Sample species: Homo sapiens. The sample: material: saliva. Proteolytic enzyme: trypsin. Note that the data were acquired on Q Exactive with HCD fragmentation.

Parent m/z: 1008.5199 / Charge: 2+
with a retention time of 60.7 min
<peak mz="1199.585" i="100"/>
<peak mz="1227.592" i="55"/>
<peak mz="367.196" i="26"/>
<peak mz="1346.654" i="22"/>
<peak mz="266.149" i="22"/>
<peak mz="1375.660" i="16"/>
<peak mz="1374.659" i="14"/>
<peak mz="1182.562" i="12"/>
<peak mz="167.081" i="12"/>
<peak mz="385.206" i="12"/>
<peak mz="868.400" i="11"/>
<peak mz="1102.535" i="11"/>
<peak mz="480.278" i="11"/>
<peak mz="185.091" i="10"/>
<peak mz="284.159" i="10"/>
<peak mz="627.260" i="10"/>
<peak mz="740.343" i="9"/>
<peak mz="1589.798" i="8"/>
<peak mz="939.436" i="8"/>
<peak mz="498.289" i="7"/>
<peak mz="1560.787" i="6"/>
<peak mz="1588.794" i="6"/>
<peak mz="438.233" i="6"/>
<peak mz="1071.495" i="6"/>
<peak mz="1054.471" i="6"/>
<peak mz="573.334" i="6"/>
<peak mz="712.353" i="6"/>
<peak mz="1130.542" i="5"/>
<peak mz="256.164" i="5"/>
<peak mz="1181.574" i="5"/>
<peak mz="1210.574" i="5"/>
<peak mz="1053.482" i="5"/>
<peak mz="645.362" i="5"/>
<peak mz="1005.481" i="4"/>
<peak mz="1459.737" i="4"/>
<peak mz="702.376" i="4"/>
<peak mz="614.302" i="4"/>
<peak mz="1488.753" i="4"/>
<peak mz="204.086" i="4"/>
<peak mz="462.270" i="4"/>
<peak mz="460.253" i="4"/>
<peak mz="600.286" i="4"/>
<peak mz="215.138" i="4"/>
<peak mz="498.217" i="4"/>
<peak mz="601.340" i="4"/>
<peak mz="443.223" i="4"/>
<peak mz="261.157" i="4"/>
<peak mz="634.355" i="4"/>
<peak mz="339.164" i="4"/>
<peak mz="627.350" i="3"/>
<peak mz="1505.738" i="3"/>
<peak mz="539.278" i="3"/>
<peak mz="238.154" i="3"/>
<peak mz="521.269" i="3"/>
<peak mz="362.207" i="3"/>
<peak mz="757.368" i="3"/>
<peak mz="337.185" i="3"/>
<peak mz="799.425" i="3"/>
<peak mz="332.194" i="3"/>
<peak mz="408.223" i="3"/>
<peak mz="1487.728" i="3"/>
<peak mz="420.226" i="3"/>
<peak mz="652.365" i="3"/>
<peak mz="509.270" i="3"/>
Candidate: ATPSVTLFPPSSEELQANK
Conf.: high
Modified residues: none | Elemental formula: C89H142N22O31 | Precursor error: +2.0 ppm | Backbone bonds with an ion: 11 of 18 | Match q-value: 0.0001 | Source protein: Immunoglobulin lambda-like polypeptide 1 (IGLL1, P15814) | Organism: Homo sapiens | Residues whose order the peaks leave open: A1-V5, S11-E13, N18-K19
Peaks accounted for:
<peak mz="1199.585" i="100"/> = y11
<peak mz="1227.592" i="55"/> = unknown
<peak mz="367.196" i="26"/> = unknown
<peak mz="1346.654" i="22"/> = y12
<peak mz="266.149" i="22"/> = internal-PSV-H2O
<peak mz="1375.660" i="16"/> = unknown
<peak mz="1374.659" i="14"/> = unknown
<peak mz="1182.562" i="12"/> = y11-NH3
<peak mz="167.081" i="12"/> = unknown
<peak mz="385.206" i="12"/> = internal-TPSV
<peak mz="868.400" i="11"/> = unknown
<peak mz="1102.535" i="11"/> = y10
<peak mz="480.278" i="11"/> = unknown
<peak mz="185.091" i="10"/> = unknown
<peak mz="284.159" i="10"/> = internal-PSV
<peak mz="627.260" i="10"/> = internal-PPSSEE
<peak mz="740.343" i="9"/> = unknown
<peak mz="1589.798" i="8"/> = unknown
<peak mz="939.436" i="8"/> = unknown
<peak mz="498.289" i="7"/> = internal-PSVTL
<peak mz="1560.787" i="6"/> = y14
<peak mz="1588.794" i="6"/> = unknown
<peak mz="438.233" i="6"/> = b5-H2O
<peak mz="1071.495" i="6"/> = unknown
<peak mz="1054.471" i="6"/> = unknown
<peak mz="573.334" i="6"/> = y5
<peak mz="712.353" i="6"/> = unknown
<peak mz="1130.542" i="5"/> = unknown
<peak mz="256.164" i="5"/> = unknown
<peak mz="1181.574" i="5"/> = y11-H2O
<peak mz="1210.574" i="5"/> = unknown
<peak mz="1053.482" i="5"/> = unknown
<peak mz="645.362" i="5"/> = internal-PSVTLF
<peak mz="1005.481" i="4"/> = y9
<peak mz="1459.737" i="4"/> = y13
<peak mz="702.376" i="4"/> = y6
<peak mz="614.302" i="4"/> = unknown
<peak mz="1488.753" i="4"/> = unknown
<peak mz="204.086" i="4"/> = unknown
<peak mz="462.270" i="4"/> = unknown
<peak mz="460.253" i="4"/> = y4
<peak mz="600.286" i="4"/> = unknown
<peak mz="215.138" i="4"/> = unknown
<peak mz="498.217" i="4"/> = internal-PPSSE
<peak mz="601.340" i="4"/> = unknown
<peak mz="443.223" i="4"/> = y4-NH3
<peak mz="261.157" i="4"/> = y2
<peak mz="634.355" i="4"/> = unknown
<peak mz="339.164" i="4"/> = b4-H2O
<peak mz="627.350" i="3"/> = unknown
<peak mz="1505.738" i="3"/> = unknown
<peak mz="539.278" i="3"/> = b6-H2O
<peak mz="238.154" i="3"/> = unknown
<peak mz="521.269" i="3"/> = unknown
<peak mz="362.207" i="3"/> = internal-TLF
<peak mz="757.368" i="3"/> = unknown
<peak mz="337.185" i="3"/> = unknown
<peak mz="799.425" i="3"/> = b8-H2O
<peak mz="332.194" i="3"/> = y3
<peak mz="408.223" i="3"/> = unknown
<peak mz="1487.728" i="3"/> = unknown
<peak mz="420.226" i="3"/> = unknown
<peak mz="652.365" i="3"/> = b7-H2O
<peak mz="509.270" i="3"/> = unknown